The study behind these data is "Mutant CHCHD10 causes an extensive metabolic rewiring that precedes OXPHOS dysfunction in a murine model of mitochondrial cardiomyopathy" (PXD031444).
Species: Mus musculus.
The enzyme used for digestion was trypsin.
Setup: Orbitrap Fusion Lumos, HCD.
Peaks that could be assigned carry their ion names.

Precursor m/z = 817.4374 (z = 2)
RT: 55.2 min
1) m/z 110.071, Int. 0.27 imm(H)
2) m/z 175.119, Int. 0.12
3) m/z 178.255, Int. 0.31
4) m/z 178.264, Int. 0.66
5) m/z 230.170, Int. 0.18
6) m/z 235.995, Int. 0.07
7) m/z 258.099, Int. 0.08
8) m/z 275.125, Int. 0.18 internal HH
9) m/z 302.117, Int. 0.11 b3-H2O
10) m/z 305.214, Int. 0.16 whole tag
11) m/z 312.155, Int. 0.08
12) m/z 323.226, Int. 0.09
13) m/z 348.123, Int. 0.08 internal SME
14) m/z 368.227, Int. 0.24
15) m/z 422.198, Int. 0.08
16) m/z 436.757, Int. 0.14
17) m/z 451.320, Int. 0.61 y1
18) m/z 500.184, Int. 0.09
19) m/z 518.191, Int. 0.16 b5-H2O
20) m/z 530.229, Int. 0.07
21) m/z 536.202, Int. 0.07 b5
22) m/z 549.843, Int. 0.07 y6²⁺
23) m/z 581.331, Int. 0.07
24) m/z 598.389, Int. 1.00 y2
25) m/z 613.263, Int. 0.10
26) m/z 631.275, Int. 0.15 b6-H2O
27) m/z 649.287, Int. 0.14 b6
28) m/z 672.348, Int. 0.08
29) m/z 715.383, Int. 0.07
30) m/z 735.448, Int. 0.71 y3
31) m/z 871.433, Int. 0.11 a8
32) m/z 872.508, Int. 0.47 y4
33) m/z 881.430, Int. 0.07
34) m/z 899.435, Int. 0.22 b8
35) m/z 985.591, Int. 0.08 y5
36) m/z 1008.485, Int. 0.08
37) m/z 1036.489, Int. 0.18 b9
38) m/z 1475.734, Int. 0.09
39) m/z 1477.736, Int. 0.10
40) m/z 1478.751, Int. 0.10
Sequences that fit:
- TSMESLIHHFK(tmtpro): 99%
Chemical formula: C67[13C]7H117N17[15N]2O20S | Precursor error: -1.0 ppm | Bonds covered: 6 of 10 | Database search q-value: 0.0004 | Protein's organism: Mus musculus